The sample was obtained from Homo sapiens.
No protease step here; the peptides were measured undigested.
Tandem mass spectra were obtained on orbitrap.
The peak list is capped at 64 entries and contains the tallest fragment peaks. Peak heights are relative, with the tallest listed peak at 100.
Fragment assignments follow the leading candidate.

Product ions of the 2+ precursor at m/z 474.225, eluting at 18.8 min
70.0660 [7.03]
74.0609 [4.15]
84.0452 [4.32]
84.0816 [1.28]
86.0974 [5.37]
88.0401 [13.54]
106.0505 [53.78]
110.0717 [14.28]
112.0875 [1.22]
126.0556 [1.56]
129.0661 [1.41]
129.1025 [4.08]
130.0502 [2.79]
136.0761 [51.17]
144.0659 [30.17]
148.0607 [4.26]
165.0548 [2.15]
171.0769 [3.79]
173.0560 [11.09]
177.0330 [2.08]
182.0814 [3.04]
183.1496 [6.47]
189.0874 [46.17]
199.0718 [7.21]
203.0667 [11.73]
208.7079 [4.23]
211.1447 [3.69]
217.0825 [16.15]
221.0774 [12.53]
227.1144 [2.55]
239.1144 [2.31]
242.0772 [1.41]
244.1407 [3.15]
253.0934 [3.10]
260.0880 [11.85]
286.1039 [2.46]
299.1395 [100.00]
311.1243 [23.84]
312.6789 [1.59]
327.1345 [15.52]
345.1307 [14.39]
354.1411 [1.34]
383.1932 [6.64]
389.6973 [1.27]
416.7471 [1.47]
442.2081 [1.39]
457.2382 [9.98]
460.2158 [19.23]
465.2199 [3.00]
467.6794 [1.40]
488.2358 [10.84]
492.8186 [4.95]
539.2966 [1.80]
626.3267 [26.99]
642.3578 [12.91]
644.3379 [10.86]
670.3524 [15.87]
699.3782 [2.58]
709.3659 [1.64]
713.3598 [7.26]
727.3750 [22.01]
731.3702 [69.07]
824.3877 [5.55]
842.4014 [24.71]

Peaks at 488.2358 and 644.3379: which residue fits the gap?
The spacing of 156.1021 matches arginine (R), whose residue mass is 156.1011.

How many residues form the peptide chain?
Its length is 9 residues.

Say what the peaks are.
immonium P: 70.0660
immonium T: 74.0609
immonium L/I: 86.0974
a1: 88.0401
y1: 106.0505
immonium R-NH3: 112.0875
internal GD: 173.0560
internal PL-CO: 183.1496
a2: 189.0874
b2-H2O: 199.0718
y2-H2O: 203.0667
internal PL: 211.1447
b2: 217.0825
y2: 221.0774
internal SR: 244.1407
y3-H2O: 260.0880
b3-H2O: 286.1039
internal PLGD: 383.1932
b4-H2O: 442.2081
b4: 460.2158
p-H2O^2+: 465.2199
y5: 488.2358
y6-H2O: 626.3267
a6: 642.3578
y6: 644.3379
b6: 670.3524
a7: 699.3782
b7-H2O: 709.3659
y7-H2O: 713.3598
b7: 727.3750
y7: 731.3702
b8-H2O: 824.3877
b8: 842.4014

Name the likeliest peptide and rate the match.
DTSRPLGDS
Reliability: very strong, 99%
Other possibilities: none

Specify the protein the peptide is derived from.
Next to BRCA1 gene 1 protein (NBR1, Q14596), residues 741 to 749.

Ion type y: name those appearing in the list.
y1, y2, y5, y6 and y7.

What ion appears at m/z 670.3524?
m/z 670.3524 is identified as b6, representing the first 6 residues (DTSRPL), charge 1+.